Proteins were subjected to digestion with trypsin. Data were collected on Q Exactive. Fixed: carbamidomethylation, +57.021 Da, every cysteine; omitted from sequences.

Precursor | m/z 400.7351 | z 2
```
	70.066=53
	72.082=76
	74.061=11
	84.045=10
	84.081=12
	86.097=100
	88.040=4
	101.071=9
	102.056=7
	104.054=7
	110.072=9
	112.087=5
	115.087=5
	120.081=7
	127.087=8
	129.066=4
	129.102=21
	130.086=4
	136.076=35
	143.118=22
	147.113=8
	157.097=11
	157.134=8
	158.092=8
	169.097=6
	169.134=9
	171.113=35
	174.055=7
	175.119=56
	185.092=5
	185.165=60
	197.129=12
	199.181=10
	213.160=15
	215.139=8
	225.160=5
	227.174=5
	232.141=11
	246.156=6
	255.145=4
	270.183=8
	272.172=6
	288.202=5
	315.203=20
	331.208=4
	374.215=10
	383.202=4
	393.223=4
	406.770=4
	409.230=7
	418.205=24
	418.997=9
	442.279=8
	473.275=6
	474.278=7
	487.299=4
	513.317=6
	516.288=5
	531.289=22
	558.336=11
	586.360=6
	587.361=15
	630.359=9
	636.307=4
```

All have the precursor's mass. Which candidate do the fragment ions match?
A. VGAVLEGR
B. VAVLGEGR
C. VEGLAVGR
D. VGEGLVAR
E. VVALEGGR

B, namely VAVLGEGR. Matches among the b and y ions: 3 for A, 7 for B, 3 for C, 3 for D and 5 for E.

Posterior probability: 95%
Ion assignments:
- 175.119: y1
- 232.141: y2
- 418.205: y4
- 531.289: y5
- 630.359: y6
- 171.113: b2
- 270.183: b3
- 158.092: y1-NH3
- 143.118: a2
- 185.165: int VL-CO
- 213.160: int VL
- 72.082: immonium V
- 84.045: immonium E-H2O
- 86.097: immonium L/I
- 102.056: immonium E
- 112.087: immonium R-NH3